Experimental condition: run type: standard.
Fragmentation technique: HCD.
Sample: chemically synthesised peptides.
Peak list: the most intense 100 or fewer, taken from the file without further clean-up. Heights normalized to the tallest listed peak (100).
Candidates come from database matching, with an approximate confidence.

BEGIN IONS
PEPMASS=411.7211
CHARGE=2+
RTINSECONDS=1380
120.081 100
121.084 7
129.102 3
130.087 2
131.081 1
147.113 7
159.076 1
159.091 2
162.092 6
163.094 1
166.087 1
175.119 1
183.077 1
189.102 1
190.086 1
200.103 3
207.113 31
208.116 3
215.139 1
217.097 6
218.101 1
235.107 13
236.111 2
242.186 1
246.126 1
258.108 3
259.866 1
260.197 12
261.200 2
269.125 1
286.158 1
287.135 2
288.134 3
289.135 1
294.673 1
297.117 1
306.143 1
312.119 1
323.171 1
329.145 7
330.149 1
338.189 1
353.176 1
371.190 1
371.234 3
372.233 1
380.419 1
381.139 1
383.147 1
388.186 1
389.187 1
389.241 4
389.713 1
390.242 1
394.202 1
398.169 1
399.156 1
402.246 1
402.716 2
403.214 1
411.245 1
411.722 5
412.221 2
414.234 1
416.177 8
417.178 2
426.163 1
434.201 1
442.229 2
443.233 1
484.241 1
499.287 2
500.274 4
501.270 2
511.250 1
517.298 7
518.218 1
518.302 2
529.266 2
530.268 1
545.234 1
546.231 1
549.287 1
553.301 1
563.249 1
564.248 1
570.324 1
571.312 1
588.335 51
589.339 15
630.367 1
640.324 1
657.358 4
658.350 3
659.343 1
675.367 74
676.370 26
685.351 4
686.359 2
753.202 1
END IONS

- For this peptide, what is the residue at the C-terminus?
  Residue: lysine (K).

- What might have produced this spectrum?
  FSAQEIK
Certainty: almost certain, 99%

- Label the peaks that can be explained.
  120.081 → immonium F
121.084 → immonium F isotope
129.102 → y(1)-H2O
130.087 → y(1)-NH3
131.081 → SA-CO internal
147.113 → y(1)
159.076 → SA internal
200.103 → AQ internal
207.113 → a(2)
208.116 → a(2) isotope
217.097 → b(2)-H2O
218.101 → b(2)-H2O isotope
235.107 → b(2)
236.111 → b(2) isotope
242.186 → y(2)-H2O
258.108 → QE internal
260.197 → y(2)
261.200 → y(2) isotope
269.125 → SAQ-H2O internal
286.158 → y(5)-NH3 2+
287.135 → SAQ internal
288.134 → b(3)-H2O
289.135 → b(3)-H2O isotope
294.673 → y(5) 2+
306.143 → b(3)
329.145 → AQE internal
330.149 → AQE internal isotope
338.189 → y(6) 2+
371.190 → QEI internal
389.241 → y(3)
390.242 → y(3) isotope
402.716 → p-H2O 2+
403.214 → p-H2O 2+ isotope
411.722 → p 2+
412.221 → p 2+ isotope
416.177 → SAQE internal
417.178 → SAQE internal isotope
434.201 → b(4)
442.229 → AQEI internal
443.233 → AQEI internal isotope
499.287 → y(4)-H2O
500.274 → y(4)-NH3
517.298 → y(4)
518.302 → y(4) isotope
545.234 → b(5)-H2O
563.249 → b(5)
564.248 → b(5) isotope
570.324 → y(5)-H2O
571.312 → y(5)-NH3
588.335 → y(5)
589.339 → y(5) isotope
657.358 → y(6)-H2O
675.367 → y(6)
676.370 → y(6) isotope